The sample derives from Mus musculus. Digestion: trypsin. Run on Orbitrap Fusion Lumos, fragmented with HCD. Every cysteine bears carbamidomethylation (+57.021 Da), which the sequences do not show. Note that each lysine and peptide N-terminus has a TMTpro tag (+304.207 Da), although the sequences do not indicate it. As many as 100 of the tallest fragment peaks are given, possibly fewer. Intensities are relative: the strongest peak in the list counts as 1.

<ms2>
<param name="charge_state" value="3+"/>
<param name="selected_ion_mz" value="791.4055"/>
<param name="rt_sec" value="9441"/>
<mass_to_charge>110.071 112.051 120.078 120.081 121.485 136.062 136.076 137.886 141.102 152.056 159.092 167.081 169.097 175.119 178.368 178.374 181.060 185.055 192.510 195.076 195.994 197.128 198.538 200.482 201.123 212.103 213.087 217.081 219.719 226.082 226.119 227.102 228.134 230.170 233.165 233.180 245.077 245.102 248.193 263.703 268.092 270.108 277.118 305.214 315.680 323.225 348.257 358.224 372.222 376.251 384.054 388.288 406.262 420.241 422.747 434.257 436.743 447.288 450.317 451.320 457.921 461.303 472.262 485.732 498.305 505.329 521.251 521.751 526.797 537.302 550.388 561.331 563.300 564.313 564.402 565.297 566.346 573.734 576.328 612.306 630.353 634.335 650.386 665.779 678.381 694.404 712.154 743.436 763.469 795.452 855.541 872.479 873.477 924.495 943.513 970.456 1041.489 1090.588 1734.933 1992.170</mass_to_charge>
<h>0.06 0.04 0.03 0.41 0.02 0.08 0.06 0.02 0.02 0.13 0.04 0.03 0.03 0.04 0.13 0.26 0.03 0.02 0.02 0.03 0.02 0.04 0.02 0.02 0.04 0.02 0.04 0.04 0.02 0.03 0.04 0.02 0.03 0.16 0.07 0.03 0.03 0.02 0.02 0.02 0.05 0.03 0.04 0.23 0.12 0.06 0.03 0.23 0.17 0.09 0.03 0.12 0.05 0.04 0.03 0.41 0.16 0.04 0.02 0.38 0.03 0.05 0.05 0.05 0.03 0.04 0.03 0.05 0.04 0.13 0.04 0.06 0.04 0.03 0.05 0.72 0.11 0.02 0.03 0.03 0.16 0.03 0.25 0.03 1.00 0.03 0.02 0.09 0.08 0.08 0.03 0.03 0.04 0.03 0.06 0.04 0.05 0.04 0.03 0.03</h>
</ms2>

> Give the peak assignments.
120.081 (imm F) | 305.214 (cleaved tag) | 348.257 (a1) | 376.251 (b1) | 447.288 (b2) | 451.320 (y1) | 561.331 (b3) | 566.346 (y2) | 630.353 (b4-H3PO4) | 694.404 (y3) | 743.436 (b5-H3PO4) | 795.452 (y4) | 872.479 (b6-H3PO4) | 924.495 (y5) | 943.513 (b7-H3PO4) | 970.456 (b6) | 1041.489 (b7) | 1090.588 (b8-H3PO4)

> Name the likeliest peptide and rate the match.
AANS(ph)LEAFIFETQDK 99%

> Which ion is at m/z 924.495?
The ion observed at m/z 924.495 is y5. It represents the last 5 residues (ETQDK), charge 1+.

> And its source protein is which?
Hypoxia up-regulated protein 1 (Hyou1, Q9JKR6), residues 739 to 753.